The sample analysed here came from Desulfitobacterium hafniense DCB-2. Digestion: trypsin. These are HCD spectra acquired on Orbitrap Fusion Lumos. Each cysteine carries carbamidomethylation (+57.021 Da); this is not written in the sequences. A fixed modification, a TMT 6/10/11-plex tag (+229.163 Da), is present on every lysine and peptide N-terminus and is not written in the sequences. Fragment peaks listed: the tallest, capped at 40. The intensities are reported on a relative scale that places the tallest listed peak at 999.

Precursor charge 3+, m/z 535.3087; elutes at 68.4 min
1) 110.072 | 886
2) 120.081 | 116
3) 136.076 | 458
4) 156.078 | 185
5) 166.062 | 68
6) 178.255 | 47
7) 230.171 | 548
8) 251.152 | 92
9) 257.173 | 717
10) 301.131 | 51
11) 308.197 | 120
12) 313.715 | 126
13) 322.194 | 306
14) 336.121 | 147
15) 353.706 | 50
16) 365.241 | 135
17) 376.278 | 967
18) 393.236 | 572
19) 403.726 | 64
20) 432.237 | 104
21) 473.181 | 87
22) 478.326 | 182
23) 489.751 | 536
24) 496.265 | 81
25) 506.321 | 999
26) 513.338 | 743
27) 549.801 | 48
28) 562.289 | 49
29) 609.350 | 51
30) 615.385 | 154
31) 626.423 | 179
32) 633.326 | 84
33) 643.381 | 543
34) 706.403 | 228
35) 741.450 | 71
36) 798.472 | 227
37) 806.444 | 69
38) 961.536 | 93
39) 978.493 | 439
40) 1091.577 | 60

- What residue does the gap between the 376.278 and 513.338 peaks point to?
  That is a gap of 137.060, so it matches histidine (H) (residue mass 137.059).

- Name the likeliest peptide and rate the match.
  - YIHYGDIHK [99%]

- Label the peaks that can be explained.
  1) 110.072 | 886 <immonium H>
2) 120.081 | 116 <?>
3) 136.076 | 458 <immonium Y>
4) 156.078 | 185 <?>
5) 166.062 | 68 <?>
6) 178.255 | 47 <?>
7) 230.171 | 548 <cleaved tag>
8) 251.152 | 92 <int. IH>
9) 257.173 | 717 <y2^2+>
10) 301.131 | 51 <int. HY>
11) 308.197 | 120 <?>
12) 313.715 | 126 <y3^2+>
13) 322.194 | 306 <b3^2+>
14) 336.121 | 147 <int. YGD>
15) 353.706 | 50 <?>
16) 365.241 | 135 <a1>
17) 376.278 | 967 <y1>
18) 393.236 | 572 <b1>
19) 403.726 | 64 <b4^2+>
20) 432.237 | 104 <b5^2+>
21) 473.181 | 87 <int. HYGD>
22) 478.326 | 182 <a2>
23) 489.751 | 536 <b6^2+>
24) 496.265 | 81 <?>
25) 506.321 | 999 <b2>
26) 513.338 | 743 <y2>
27) 549.801 | 48 <y7^2+>
28) 562.289 | 49 <?>
29) 609.350 | 51 <?>
30) 615.385 | 154 <a3>
31) 626.423 | 179 <y3>
32) 633.326 | 84 <?>
33) 643.381 | 543 <b3>
34) 706.403 | 228 <?>
35) 741.450 | 71 <y4>
36) 798.472 | 227 <y5>
37) 806.444 | 69 <b4>
38) 961.536 | 93 <y6>
39) 978.493 | 439 <b6>
40) 1091.577 | 60 <b7>

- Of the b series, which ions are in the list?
  b1, b2, b3, b4, b5, b6 and b7.

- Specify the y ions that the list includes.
  y1, y2, y3, y4, y5, y6 and y7.

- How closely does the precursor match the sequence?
  m/z (calc) = 535.3047; error = +7.4 ppm.